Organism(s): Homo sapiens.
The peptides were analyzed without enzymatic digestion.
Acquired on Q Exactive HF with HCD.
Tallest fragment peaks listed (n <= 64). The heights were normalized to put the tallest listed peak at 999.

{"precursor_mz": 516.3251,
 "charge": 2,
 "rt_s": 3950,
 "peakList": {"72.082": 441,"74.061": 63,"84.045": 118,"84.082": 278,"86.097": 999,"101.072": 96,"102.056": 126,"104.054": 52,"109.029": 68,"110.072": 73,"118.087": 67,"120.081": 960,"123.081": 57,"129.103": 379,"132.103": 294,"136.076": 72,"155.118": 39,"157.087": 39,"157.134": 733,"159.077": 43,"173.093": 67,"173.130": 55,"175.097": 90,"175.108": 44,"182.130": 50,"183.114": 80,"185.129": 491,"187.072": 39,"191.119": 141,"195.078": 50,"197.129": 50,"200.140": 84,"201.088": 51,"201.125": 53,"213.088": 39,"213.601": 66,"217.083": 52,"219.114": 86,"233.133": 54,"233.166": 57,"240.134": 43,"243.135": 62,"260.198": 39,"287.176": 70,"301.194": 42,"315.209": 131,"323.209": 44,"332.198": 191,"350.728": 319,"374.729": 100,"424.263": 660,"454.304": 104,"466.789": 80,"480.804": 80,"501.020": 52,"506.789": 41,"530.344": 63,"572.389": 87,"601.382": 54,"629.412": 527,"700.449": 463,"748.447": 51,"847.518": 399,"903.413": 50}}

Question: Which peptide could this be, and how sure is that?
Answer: ALFAGGKLRV (confident, 99%)

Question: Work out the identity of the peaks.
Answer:
72.082 → immonium V
84.082 → immonium K-NH3
86.097 → immonium L/I
118.087 → y(1)
120.081 → immonium F
157.134 → a(2)
185.129 → b(2)
191.119 → internal FA-CO
219.114 → internal FA
315.209 → y(6)++
332.198 → b(3)
350.728 → y(7)++
424.263 → y(8)++
480.804 → y(9)++
572.389 → y(5)
629.412 → y(6)
700.449 → y(7)
847.518 → y(8)

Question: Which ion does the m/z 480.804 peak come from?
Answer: m/z 480.804 is assigned as y(9)++, that is, the last 9 residues (LFAGGKLRV), charge 2+.

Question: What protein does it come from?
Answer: Transmembrane emp24 domain-containing protein 4 (TMED4, Q7Z7H5), residues 122 to 131.

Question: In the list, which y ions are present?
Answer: y1, y5, y6, y7, y8 and y9.